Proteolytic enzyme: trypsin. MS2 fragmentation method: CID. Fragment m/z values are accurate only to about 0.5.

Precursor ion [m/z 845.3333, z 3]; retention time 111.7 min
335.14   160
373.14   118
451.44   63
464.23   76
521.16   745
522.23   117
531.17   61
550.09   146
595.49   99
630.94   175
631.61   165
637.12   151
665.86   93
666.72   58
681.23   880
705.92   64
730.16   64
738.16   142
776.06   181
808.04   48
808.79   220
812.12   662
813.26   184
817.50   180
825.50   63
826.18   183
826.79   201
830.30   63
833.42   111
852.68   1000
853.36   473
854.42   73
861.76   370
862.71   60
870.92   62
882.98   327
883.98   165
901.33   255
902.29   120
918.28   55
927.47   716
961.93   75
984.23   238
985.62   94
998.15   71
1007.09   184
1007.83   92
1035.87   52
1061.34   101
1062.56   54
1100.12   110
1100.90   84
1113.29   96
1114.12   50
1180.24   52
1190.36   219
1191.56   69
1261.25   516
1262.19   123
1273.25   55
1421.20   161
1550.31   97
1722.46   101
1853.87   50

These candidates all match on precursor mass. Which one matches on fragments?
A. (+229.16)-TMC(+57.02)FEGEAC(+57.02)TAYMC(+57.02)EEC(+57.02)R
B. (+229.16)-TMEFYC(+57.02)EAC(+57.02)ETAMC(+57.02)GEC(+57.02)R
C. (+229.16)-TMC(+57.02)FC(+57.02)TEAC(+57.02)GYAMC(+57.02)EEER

(+229.16)-TMEFYC(+57.02)EAC(+57.02)ETAMC(+57.02)GEC(+57.02)R (B).

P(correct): 99%
Labelled peaks:
y_2 +C(+57.02)R	335.14
y_3 +E	464.23
y_4 +G	521.16
y_5 +C(+57.02)	681.23
y_6 +M	812.12
y_7 +A	882.98
y_8 +T	984.23
y_9 +E	1113.29
y_10 +C(+57.02)	1273.25
y_10++	637.12
b_4	738.16
b_5 +Y	901.33
b_6 +C(+57.02)	1061.34
b_6++	531.17
b_7 +E	1190.36
b_8 +A	1261.25
b_9 +C(+57.02)	1421.20
b_10 +E	1550.31
b_10++	776.06
b_11++ +T	826.79
b_12 +A	1722.46
b_12++	861.76
b_13++ +M	927.47
b_14++ +C(+57.02)	1007.09
b_15++ +G	1035.87
b_16++ +E	1100.12
b_17++ +C(+57.02)	1180.24
b_12-H2O++	852.68
b_13-H2O++	918.28
b_14-H2O++	998.15
y_13++ or b_11-H2O++	817.50
y_4 13C	522.23
y_6 13C	813.26
y_7 13C	883.98
b_5 13C	902.29
y_9 13C	1114.12
b_7 13C	1191.56
b_8 13C	1262.19